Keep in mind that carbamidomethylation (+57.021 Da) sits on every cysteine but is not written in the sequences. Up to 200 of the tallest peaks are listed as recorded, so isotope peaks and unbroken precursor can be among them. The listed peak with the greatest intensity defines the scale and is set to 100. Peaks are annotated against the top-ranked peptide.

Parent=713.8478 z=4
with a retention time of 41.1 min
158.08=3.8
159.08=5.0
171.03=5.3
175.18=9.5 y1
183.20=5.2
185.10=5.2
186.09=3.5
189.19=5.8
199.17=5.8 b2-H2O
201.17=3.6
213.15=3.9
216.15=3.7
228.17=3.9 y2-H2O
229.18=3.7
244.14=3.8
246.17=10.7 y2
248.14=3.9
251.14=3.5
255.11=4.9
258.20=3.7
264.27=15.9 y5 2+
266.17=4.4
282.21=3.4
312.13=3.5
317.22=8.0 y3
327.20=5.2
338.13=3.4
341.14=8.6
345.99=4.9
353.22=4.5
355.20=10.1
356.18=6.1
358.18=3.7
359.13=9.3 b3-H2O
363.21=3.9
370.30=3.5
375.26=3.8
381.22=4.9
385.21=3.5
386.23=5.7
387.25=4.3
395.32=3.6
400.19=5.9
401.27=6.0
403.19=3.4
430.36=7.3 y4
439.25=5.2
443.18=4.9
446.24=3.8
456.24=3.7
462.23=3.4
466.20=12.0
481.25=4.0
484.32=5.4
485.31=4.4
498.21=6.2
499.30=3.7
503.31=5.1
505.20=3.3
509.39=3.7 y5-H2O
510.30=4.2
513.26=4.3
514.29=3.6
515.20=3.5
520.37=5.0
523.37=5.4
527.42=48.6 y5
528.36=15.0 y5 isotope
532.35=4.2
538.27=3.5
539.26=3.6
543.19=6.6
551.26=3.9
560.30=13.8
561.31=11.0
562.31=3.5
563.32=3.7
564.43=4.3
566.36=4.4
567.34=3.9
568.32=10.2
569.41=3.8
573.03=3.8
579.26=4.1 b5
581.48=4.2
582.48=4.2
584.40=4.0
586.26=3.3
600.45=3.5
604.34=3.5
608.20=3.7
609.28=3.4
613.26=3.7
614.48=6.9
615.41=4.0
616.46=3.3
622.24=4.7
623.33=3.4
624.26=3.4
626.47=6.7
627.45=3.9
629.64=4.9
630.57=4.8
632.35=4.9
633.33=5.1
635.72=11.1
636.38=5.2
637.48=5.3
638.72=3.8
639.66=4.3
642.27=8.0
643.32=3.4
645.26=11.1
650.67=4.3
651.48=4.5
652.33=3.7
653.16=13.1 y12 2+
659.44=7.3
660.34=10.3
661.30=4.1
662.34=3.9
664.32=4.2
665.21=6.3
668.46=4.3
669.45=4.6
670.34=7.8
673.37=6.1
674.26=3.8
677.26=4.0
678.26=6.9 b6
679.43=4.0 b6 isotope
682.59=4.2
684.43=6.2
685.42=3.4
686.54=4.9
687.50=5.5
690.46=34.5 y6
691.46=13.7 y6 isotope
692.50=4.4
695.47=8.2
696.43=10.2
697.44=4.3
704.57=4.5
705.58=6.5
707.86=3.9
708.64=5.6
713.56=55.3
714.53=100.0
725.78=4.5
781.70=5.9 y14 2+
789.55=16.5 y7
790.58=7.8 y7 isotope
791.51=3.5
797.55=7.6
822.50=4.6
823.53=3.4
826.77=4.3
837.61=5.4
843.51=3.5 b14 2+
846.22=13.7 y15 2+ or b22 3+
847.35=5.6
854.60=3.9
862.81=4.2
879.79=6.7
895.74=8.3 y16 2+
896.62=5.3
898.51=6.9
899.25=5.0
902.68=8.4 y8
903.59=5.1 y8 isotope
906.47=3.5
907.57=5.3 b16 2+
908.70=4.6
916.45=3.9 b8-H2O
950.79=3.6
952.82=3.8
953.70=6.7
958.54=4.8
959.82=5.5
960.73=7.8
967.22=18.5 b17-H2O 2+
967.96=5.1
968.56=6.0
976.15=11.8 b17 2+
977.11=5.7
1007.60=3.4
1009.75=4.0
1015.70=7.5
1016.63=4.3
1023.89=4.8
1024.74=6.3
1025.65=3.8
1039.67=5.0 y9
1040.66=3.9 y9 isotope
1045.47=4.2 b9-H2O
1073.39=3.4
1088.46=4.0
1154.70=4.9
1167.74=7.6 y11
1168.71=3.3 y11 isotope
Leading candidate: ESCSDVKQEVEEQHGAHLVYPLAAR
Chance of being right: 99%
Modified residues: only the fixed ones | Formula: C121H190N36O42S | Calculated mass: 2851.3559 Da | Mass error: +2.2 ppm | Share of listed intensity explained: 26% | Bonds covered: 15 of 24 | Protein match: DUF4201 domain-containing protein (Tb11.02.0210, Q386P9) | Residues: 59-83 | Neutral mass: 2851.362 Da | Order taken from the database: E1-D5, K7-E9, V10-E11, E12-Q13, G15-A16

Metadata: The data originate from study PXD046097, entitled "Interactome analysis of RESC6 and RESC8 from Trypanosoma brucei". Taxonomy: Trypanosoma brucei. Recorded for this sample: strain: procyclic form 29-13; material: mitochondrial extract; extract: streptavidin pulldown of biotinylated proteins; genotype: RESC8-TurboID, RESC14 RNAi. The digest was prepared with trypsin. Peptides were fragmented with HCD and the spectra were recorded on Orbitrap Fusion Lumos. MS2 resolution: low (0.5 m/z tolerance).